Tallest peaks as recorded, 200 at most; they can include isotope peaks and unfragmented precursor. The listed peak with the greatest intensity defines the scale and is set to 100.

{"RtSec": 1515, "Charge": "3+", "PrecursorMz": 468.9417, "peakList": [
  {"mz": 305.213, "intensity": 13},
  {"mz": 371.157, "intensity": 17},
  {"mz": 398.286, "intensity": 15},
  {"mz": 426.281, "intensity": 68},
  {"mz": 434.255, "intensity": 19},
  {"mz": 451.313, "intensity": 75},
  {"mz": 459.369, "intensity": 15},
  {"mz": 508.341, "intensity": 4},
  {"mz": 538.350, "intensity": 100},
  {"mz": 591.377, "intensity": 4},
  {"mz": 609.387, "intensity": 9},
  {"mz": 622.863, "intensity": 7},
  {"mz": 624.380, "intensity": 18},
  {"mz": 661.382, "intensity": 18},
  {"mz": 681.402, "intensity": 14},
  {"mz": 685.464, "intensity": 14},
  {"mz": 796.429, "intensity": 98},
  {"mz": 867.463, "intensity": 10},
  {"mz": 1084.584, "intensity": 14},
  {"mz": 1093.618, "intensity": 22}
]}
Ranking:
1. VRAVPTGDASK(tmtpro) (firm)
Elemental formula: C54[13C]7H106N16[15N]2O19
Monoisotopic mass: 1403.8057 Da
Precursor error: -1.7 ppm
Explained intensity: 66%
Bond coverage: 5 of 10
Measured neutral mass: 1403.803 Da
Peak annotations:
| m/z | ion |
|---|---|
| 305.213 | intact tag |
| 371.157 | internal PTGD |
| 398.286 | a4 |
| 426.281 | b4 |
| 538.350 | y2 |
| 591.377 | y3-18 |
| 609.387 | y3 |
| 624.380 | b6 |
| 681.402 | b7 |
| 796.429 | b8 |
| 867.463 | b9 |

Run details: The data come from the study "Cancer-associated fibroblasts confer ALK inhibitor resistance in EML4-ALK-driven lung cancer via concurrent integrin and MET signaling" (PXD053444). Species sampled: Homo sapiens. For digestion, trypsin was used. The instrument was Q Exactive.